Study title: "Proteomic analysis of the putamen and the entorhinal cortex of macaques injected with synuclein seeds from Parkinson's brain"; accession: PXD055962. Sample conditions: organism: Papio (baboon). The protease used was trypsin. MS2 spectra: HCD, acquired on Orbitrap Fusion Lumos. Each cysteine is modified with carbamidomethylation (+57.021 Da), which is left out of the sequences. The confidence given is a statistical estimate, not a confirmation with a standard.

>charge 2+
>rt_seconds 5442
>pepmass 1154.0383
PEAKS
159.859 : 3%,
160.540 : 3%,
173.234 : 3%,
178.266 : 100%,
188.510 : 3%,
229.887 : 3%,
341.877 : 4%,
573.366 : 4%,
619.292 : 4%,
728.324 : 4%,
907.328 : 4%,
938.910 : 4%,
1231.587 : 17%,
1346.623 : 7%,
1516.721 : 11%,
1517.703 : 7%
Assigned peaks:
619.292 → y5
1231.587 → y10
1346.623 → y11 +D
1516.721 → y13 +GL
728.324 → internal PCLLED
Putative IDs:
#1 EDQFSALGLDPCLLEDELDK	uncertain